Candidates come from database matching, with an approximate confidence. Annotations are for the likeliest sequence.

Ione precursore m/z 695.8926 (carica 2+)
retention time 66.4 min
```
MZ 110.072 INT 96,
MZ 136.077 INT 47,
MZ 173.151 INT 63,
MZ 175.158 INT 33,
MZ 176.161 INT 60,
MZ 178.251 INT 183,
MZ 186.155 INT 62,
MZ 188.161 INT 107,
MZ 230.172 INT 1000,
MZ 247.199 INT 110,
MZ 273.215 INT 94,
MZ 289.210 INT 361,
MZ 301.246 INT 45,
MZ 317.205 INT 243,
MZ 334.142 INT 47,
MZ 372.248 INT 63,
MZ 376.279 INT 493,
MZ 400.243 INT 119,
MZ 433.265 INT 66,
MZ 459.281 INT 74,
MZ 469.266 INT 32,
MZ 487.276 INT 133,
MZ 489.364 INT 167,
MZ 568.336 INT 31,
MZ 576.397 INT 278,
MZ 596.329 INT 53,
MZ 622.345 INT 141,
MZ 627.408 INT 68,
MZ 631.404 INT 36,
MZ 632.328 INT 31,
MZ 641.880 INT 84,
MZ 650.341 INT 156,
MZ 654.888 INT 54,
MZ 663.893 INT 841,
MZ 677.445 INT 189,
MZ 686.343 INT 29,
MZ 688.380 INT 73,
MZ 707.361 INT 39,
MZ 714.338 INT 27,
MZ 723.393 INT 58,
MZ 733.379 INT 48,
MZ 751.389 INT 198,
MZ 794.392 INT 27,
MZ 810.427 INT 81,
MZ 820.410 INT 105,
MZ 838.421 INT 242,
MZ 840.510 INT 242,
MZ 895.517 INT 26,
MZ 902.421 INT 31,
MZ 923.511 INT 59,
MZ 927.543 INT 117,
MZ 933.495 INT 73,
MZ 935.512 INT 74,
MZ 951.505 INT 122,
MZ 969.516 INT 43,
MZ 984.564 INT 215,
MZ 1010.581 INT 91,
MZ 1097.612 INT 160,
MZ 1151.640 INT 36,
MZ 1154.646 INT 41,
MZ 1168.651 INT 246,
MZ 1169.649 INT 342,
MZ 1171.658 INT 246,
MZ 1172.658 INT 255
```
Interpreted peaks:
376.28,y1
489.36,y2
576.40,y3
677.45,y4
317.21,b1
714.34,b4
902.42,b6
289.21,a1
686.34,a4
230.17,whole tag
Peptide call: [TMT6plex]-SM[Dioxidation]SFTSIK[TMT6plex] (prob. 0.85)
Calculated mass: 1389.7579 Da
Error: +9.1 ppm
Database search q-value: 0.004
Taxon: Desulfitobacterium hafniense
Measured neutral mass: 1389.771 Da

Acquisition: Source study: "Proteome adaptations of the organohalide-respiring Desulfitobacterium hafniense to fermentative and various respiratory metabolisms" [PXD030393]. Origin (species): Desulfitobacterium hafniense DCB-2. Sample conditions: strain: DCB-2; material: cells; extract: OFF-Gel peptide fraction; fraction: 12. Enzyme used for proteolysis: trypsin. Spectra from Orbitrap Fusion Lumos, fragmentation method HCD.